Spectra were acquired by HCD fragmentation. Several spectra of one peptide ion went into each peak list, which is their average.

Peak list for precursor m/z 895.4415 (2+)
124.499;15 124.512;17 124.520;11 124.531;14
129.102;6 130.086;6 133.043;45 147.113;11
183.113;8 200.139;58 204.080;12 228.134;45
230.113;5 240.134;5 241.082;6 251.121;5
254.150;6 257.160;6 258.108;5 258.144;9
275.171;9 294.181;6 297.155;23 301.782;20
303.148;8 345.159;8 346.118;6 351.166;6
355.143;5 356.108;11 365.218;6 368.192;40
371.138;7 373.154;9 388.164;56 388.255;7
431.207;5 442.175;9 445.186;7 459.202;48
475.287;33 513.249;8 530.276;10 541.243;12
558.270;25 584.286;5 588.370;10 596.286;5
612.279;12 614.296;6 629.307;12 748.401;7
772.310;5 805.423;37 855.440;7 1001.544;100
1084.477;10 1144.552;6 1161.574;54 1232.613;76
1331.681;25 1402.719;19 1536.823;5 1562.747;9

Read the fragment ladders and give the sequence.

The precursor is at m/z 895.4415, its charge is 2+, and its neutral mass is 1788.868 Da.

Take water plus a proton (19.018) as the start and read the y series from the C-terminus:
y1 147.113: +128.095 = K
y2 275.171: +128.058 = Q
y3 388.255: +113.084 = L/I
y4 475.287: +87.032 = S
y5 588.370: +113.083 = L/I
y? 748.401: +160.031 = a gap (could be C + G, in either order)
y? 805.423: +57.022 = G
y? 1001.544: +196.121 = a gap (could be P + V, in either order)
y? 1161.574: +160.030 = a gap (could be C + G, in either order)
y? 1232.613: +71.039 = A
y? 1331.681: +99.068 = V
y? 1402.719: +71.038 = A
y? 1562.747: +160.028 = a gap (could be C + G, in either order)
What remains between the final y ion and the whole peptide (MH+)? 227.13 = a gap (could be A + R, or L/I + N, or Q + V, in either order)

The b ladder begins at 1.007 (a proton) and is read from the N-terminus:
b2 228.134: +227.127 = a gap (could be A + R, or L/I + N, or Q + V, in either order)
b? 388.164: +160.030 = a gap (could be C + G, in either order)
b? 459.202: +71.038 = A
b? 558.270: +99.068 = V
b? 629.307: +71.037 = A

The steps fix <gap 227.127><gap 160.030>AVA<gap 160.030><gap 196.121>G<gap 160.031>LSLQK, where a mass stands for residues that they leave open. Each L may be isoleucine.

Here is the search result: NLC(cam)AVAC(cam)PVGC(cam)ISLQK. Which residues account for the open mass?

NL weighs 227.127, for the gap of 227.127.
C(cam) weighs 160.031, for the gap of 160.030.
C(cam) weighs 160.031, for the gap of 160.030.
PV weighs 196.121, for the gap of 196.121.
C(cam) weighs 160.031, for the gap of 160.031.
Its calculated mass is 1788.868 Da, and the precursor gives 1788.868.

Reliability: near certain
Assignments:
129.102	y(1)-H2O
130.086	y(1)-NH3
133.043	imm C(cam)
147.113	y(1)
200.139	a(2)
228.134	b(2)
254.150	int(PVG)
257.160	y(2)-H2O
258.144	y(2)-NH3
275.171	y(2)
345.159	int(LC(cam)A)
371.138	b(3)-NH3
388.164	b(3)
388.255	y(3)
431.207	a(4)
442.175	b(4)-NH3
459.202	b(4)
475.287	y(4)
530.276	a(5)
541.243	b(5)-NH3
558.270	b(5)
588.370	y(5)
612.279	b(6)-NH3
614.296	int(PVGC(cam)IS)
629.307	b(6)
748.401	y(6)
772.310	b(7)-NH3
805.423	y(7)
1001.544	y(9)
1144.552	y(10)-NH3
1161.574	y(10)
1232.613	y(11)
1331.681	y(12)
1402.719	y(13)
1562.747	y(14)